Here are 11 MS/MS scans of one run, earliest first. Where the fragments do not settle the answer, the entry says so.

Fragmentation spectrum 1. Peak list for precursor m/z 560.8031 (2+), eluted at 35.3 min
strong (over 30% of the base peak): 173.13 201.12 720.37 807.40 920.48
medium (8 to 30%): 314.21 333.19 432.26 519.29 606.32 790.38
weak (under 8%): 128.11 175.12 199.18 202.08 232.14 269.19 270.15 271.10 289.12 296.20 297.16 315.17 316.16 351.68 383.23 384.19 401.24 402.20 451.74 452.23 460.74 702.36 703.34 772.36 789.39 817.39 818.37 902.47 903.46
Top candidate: SILSNSSVTGR - near certain
Fragment annotation: 175.12 -> y1+ | 232.14 -> y2+ | 333.19 -> y3+ | 432.26 -> y4+ | 519.29 -> y5+ | 606.32 -> y6+ | 720.37 -> y7+ | 807.40 -> y8+ | 920.48 -> y9+ | 460.74 -> y9++ | 201.12 -> b2+ | 314.21 -> b3+ | 401.24 -> b4+ | 316.16 -> y3-NH3+ | 702.36 -> y7-H2O+ | 703.34 -> y7-NH3+ | 351.68 -> y7-H2O++ | 789.39 -> y8-H2O+ | 790.38 -> y8-NH3+ | 902.47 -> y9-H2O+ | 903.46 -> y9-NH3+ | 451.74 -> y9-H2O++ | 452.23 -> y9-NH3++ | 296.20 -> b3-H2O+ | 383.23 -> b4-H2O+ | 173.13 -> a2+ | 202.08 -> int(SN) | 271.10 -> int(SNS-H2O) | 289.12 -> int(SNS) | 297.16 -> int(LSN-H2O) | 315.17 -> int(LSN) | 402.20 -> int(LSNS)

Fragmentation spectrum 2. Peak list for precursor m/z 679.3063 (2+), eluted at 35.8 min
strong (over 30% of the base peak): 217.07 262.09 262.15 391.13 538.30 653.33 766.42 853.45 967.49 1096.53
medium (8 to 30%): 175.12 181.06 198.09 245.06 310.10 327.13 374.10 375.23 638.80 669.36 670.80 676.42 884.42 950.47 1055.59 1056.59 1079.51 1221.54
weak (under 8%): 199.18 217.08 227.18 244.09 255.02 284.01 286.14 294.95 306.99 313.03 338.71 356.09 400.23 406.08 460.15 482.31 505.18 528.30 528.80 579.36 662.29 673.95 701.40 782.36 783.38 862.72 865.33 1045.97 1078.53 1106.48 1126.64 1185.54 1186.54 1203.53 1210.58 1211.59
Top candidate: M[Oxidation]NENSIDYISR - near certain
Fragment annotation: 175.12 -> y1+ | 262.15 -> y2+ | 375.23 -> y3+ | 538.30 -> y4+ | 653.33 -> y5+ | 766.42 -> y6+ | 853.45 -> y7+ | 967.49 -> y8+ | 1096.53 -> y9+ | 1210.58 -> y10+ | 262.09 -> b2+ | 391.13 -> b3+ | 505.18 -> b4+ | 950.47 -> y8-NH3+ | 1078.53 -> y9-H2O+ | 1079.51 -> y9-NH3+ | 198.09 -> b2-CH4SO+ | 245.06 -> b2-NH3+ | 327.13 -> b3-CH4SO+ | 374.10 -> b3-NH3+ | 670.80 -> precursor-NH3++ | 244.09 -> int(NE) | 1211.59 -> y10+ 13C

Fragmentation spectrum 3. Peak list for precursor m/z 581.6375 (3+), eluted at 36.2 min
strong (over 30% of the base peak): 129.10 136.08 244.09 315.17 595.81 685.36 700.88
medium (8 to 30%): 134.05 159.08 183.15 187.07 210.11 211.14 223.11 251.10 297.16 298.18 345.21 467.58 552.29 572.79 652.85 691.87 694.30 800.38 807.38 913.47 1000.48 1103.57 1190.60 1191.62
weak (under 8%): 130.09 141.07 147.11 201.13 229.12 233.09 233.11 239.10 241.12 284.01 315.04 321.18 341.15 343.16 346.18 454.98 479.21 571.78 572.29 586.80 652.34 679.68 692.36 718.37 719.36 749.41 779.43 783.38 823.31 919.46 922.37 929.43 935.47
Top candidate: GEGVPLSPAKLNGSDSSK - near certain
Fragment annotation: 147.11 -> y1+ | 321.18 -> y3+ | 694.30 -> y7+ | 807.38 -> y8+ | 935.47 -> y9+ | 1103.57 -> y11+ | 552.29 -> y11++ | 1190.60 -> y12+ | 595.81 -> y12++ | 652.34 -> y13++ | 700.88 -> y14++ | 187.07 -> b2+ | 244.09 -> b3+ | 343.16 -> b4+ | 129.10 -> y1-H2O+ | 130.09 -> y1-NH3+ | 586.80 -> y12-H2O++ | 691.87 -> y14-H2O++ | 692.36 -> y14-NH3++ | 159.08 -> a2+ | 315.17 -> a4+ | 183.15 -> int(PL-CO) | 201.13 -> int(LS) | 211.14 -> int(PL) | 298.18 -> int(PLS)

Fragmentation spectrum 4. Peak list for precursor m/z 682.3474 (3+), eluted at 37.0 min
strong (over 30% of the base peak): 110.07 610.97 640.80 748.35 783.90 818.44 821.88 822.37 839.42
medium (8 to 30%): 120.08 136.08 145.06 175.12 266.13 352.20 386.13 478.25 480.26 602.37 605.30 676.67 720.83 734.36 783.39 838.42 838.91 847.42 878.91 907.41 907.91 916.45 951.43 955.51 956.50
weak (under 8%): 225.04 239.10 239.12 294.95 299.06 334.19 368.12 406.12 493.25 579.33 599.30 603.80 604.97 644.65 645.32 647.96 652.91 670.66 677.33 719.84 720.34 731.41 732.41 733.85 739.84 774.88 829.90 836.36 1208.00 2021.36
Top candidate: LTHQVFNSYHSETNIVR - near certain
Fragment annotation: 175.12 -> y1+ | 602.37 -> y5+ | 731.41 -> y6+ | 818.44 -> y7+ | 955.51 -> y8+ | 478.25 -> y8++ | 733.85 -> y12++ | 783.39 -> y13++ | 847.42 -> y14++ | 610.97 -> y15+++ | 644.65 -> y16+++ | 352.20 -> b3+ | 480.26 -> b4+ | 579.33 -> b5+ | 774.88 -> y13-NH3++ | 838.42 -> y14-H2O++ | 838.91 -> y14-NH3++ | 334.19 -> b3-H2O+ | 605.30 -> b10-H2O++ | 676.67 -> precursor-NH3+++ | 110.07 -> immonium H | 120.08 -> immonium F | 136.08 -> immonium Y | 839.42 -> y14-NH3++ 13C

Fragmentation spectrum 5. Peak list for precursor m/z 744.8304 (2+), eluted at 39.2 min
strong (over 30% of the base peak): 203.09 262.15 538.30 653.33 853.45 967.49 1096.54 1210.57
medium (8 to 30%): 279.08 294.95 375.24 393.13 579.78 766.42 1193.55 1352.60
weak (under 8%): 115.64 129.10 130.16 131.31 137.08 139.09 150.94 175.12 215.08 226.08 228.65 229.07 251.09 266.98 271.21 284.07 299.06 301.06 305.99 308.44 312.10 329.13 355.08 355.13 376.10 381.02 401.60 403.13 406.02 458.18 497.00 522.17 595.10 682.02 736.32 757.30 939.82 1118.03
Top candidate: M[Oxidation]MNENSIDYISR - toss-up; or MM[Oxidation]NENSIDYISR - toss-up
These differ only in where the modification sits.
Fragment annotation (best match): 175.12 -> y1+ | 262.15 -> y2+ | 375.24 -> y3+ | 538.30 -> y4+ | 653.33 -> y5+ | 766.42 -> y6+ | 853.45 -> y7+ | 967.49 -> y8+ | 1096.54 -> y9+ | 1210.57 -> y10+ | 279.08 -> b2+ | 393.13 -> b3+ | 522.17 -> b4+ | 1193.55 -> y10-NH3+ | 215.08 -> b2-CH4SO+ | 329.13 -> b3-CH4SO+ | 376.10 -> b3-NH3+ | 458.18 -> b4-CH4SO+ | 251.09 -> a2+ | 736.32 -> precursor-NH3++

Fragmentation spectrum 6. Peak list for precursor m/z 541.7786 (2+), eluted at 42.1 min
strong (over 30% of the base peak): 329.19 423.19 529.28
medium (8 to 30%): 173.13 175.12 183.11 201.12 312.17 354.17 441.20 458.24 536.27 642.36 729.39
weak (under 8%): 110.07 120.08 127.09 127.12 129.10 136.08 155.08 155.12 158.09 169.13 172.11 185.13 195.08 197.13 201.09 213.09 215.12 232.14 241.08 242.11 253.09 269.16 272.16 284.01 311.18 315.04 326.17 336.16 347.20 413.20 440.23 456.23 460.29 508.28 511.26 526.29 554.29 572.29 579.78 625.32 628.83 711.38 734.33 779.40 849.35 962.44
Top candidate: [Gln->pyro-Glu]-QELSIAEPGR - near certain
Fragment annotation: 175.12 -> y1+ | 232.14 -> y2+ | 329.19 -> y3+ | 458.24 -> y4+ | 529.28 -> y5+ | 642.36 -> y6+ | 729.39 -> y7+ | 241.08 -> b2+ | 354.17 -> b3+ | 441.20 -> b4+ | 554.29 -> b5+ | 625.32 -> b6+ | 158.09 -> y1-NH3+ | 215.12 -> y2-NH3+ | 311.18 -> y3-H2O+ | 312.17 -> y3-NH3+ | 440.23 -> y4-H2O+ | 511.26 -> y5-H2O+ | 711.38 -> y7-H2O+ | 336.16 -> b3-H2O+ | 423.19 -> b4-H2O+ | 536.27 -> b5-H2O+ | 213.09 -> a2+ | 326.17 -> a3+ | 413.20 -> a4+ | 526.29 -> a5+ | 127.09 -> int(PG-CO) | 155.08 -> int(PG) | 173.13 -> int(LS-CO) | 183.11 -> int(LS-H2O) | 185.13 -> int(IA) | 201.09 -> int(AE) | 201.12 -> int(LS) | 272.16 -> int(SIA)

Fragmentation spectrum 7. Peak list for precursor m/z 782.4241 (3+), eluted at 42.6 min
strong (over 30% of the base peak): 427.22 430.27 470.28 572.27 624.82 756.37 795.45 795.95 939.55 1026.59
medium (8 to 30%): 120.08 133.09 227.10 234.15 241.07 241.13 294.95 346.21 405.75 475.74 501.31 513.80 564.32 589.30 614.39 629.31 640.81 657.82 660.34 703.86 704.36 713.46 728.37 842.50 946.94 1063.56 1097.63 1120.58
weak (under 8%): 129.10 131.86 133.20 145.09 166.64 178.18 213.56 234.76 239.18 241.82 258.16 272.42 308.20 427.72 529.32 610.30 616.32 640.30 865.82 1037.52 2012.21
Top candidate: TRPGSEQPPLGGAASPEVLAPVSK - near certain
Fragment annotation: 234.15 -> y2+ | 430.27 -> y4+ | 501.31 -> y5+ | 614.39 -> y6+ | 713.46 -> y7+ | 842.50 -> y8+ | 939.55 -> y9+ | 470.28 -> y9++ | 1026.59 -> y10+ | 513.80 -> y10++ | 1097.63 -> y11+ | 795.45 -> y17++ | 258.16 -> b2+ | 756.37 -> b7+ | 427.22 -> b8++ | 475.74 -> b9++ | 1063.56 -> b10+ | 1120.58 -> b11+ | 589.30 -> b12++ | 624.82 -> b13++ | 660.34 -> b14++ | 703.86 -> b15++ | 129.10 -> y1-H2O+ | 241.13 -> b2-NH3+ | 610.30 -> b6-H2O+ | 728.37 -> a7+ | 227.10 -> int(PE) | 308.20 -> int(PPL) | 704.36 -> b15++ 13C | 795.95 -> y17++ 13C

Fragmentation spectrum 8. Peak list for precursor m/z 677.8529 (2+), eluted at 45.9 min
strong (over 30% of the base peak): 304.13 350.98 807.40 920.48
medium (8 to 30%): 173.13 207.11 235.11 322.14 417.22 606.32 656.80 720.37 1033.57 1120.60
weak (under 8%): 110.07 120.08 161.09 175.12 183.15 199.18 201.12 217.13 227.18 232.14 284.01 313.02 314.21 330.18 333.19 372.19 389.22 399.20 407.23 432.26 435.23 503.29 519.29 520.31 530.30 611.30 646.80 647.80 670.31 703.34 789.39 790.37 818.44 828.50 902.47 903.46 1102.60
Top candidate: SFSILSNSSVTGR - near certain
Fragment annotation: 175.12 -> y1+ | 232.14 -> y2+ | 333.19 -> y3+ | 432.26 -> y4+ | 519.29 -> y5+ | 606.32 -> y6+ | 720.37 -> y7+ | 807.40 -> y8+ | 920.48 -> y9+ | 1033.57 -> y10+ | 1120.60 -> y11+ | 235.11 -> b2+ | 322.14 -> b3+ | 435.23 -> b4+ | 703.34 -> y7-NH3+ | 789.39 -> y8-H2O+ | 790.37 -> y8-NH3+ | 902.47 -> y9-H2O+ | 903.46 -> y9-NH3+ | 1102.60 -> y11-H2O+ | 304.13 -> b3-H2O+ | 417.22 -> b4-H2O+ | 530.30 -> b5-H2O+ | 207.11 -> a2+ | 407.23 -> a4+ | 173.13 -> int(SI-CO) | 199.18 -> int(IL-CO) | 201.12 -> int(SI) | 227.18 -> int(IL) | 314.21 -> int(SIL) | 120.08 -> immonium F

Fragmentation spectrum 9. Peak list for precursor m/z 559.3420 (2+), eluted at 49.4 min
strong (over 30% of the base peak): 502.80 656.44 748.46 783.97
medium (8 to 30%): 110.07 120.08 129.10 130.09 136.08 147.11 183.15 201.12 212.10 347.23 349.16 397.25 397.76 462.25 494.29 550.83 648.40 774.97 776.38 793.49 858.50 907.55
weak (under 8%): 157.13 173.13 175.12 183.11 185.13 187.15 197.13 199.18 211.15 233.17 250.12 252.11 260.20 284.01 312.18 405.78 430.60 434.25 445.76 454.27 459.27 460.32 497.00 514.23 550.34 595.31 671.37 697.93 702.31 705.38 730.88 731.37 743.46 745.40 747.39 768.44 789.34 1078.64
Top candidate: LPNHPVISLK - near certain
Fragment annotation: 147.11 -> y1+ | 260.20 -> y2+ | 347.23 -> y3+ | 460.32 -> y4+ | 656.44 -> y6+ | 793.49 -> y7+ | 397.25 -> y7++ | 907.55 -> y8+ | 454.27 -> y8++ | 502.80 -> y9++ | 211.15 -> b2+ | 462.25 -> b4+ | 858.50 -> b8+ | 129.10 -> y1-H2O+ | 130.09 -> y1-NH3+ | 445.76 -> y8-NH3++ | 494.29 -> y9-NH3++ | 183.15 -> a2+ | 434.25 -> a4+ | 550.34 -> precursor-H2O++ | 550.83 -> precursor-NH3++ | 173.13 -> int(IS-CO) | 183.11 -> int(IS-H2O) | 197.13 -> int(PV) | 201.12 -> int(IS) | 212.10 -> int(PN) | 252.11 -> int(NH) | 349.16 -> int(PNH) | 110.07 -> immonium H

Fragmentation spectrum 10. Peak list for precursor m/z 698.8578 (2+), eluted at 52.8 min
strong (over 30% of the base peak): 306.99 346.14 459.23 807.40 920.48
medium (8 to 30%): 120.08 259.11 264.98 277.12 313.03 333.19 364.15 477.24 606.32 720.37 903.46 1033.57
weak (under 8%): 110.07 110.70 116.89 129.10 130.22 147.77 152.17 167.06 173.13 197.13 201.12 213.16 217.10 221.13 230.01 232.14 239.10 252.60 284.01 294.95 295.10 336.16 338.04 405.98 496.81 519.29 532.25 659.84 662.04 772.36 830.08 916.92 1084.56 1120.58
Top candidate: [Acetyl]-SFSILSNSSVTGR - near certain
Fragment annotation: 232.14 -> y2+ | 333.19 -> y3+ | 519.29 -> y5+ | 606.32 -> y6+ | 720.37 -> y7+ | 807.40 -> y8+ | 920.48 -> y9+ | 1033.57 -> y10+ | 277.12 -> b2+ | 364.15 -> b3+ | 477.24 -> b4+ | 903.46 -> y9-NH3+ | 259.11 -> b2-H2O+ | 346.14 -> b3-H2O+ | 459.23 -> b4-H2O+ | 336.16 -> a3+ | 173.13 -> int(SI-CO) | 201.12 -> int(SI) | 120.08 -> immonium F

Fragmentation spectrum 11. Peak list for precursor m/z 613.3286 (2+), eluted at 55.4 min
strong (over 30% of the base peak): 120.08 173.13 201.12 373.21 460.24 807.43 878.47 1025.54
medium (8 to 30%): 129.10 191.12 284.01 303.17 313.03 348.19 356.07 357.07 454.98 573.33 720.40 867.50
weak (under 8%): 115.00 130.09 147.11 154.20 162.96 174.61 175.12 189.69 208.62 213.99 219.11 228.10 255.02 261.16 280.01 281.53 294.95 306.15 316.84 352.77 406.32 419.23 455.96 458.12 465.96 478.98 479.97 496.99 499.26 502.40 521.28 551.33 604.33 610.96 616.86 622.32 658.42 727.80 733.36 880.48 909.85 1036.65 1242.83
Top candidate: SLFASFISPEK - near certain
Fragment annotation: 147.11 -> y1+ | 373.21 -> y3+ | 460.24 -> y4+ | 573.33 -> y5+ | 720.40 -> y6+ | 807.43 -> y7+ | 878.47 -> y8+ | 1025.54 -> y9+ | 201.12 -> b2+ | 348.19 -> b3+ | 419.23 -> b4+ | 129.10 -> y1-H2O+ | 130.09 -> y1-NH3+ | 173.13 -> a2+ | 604.33 -> precursor-H2O++ | 191.12 -> int(FA-CO) | 219.11 -> int(FA) | 261.16 -> int(LF) | 306.15 -> int(FAS) | 120.08 -> immonium F

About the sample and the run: Species of origin: Homo sapiens. The experiment used HCD for fragmentation.